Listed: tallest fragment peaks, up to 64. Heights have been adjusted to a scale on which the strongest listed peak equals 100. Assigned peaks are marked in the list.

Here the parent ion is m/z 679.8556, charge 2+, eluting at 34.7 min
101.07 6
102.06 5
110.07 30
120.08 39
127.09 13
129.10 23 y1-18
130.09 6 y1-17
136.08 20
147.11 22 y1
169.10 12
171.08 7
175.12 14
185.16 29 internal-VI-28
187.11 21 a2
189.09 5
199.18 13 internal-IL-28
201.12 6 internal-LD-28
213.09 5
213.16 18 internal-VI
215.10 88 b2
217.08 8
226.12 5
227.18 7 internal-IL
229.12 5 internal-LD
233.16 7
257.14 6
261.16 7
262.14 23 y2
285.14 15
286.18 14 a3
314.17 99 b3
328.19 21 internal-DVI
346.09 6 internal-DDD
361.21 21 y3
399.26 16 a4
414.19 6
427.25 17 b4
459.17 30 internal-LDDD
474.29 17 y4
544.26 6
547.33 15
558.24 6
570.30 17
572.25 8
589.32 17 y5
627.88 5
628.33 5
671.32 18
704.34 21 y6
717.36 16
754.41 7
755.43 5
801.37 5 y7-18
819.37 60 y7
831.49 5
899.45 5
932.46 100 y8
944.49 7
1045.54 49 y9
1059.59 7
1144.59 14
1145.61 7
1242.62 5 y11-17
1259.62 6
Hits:
1) VDVILDDDLVDK - firm
Calculated mass: 1357.6977 Da
Intensity explained: 67%
Protein match: DNA replication licensing factor MCM3 (MCM3, P25205)
Residues: 217-228
Taxon: Homo sapiens
Stretches of unproven order: V1-D2

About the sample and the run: The sample material stems from Homo sapiens. Sample conditions: run type: fraction series; strain: Hep3B; material: cells; health: hepatocellular carcinoma; method: Q Exactive, data-dependent LC-MS/MS; fraction: fraction 18. These are HCD spectra.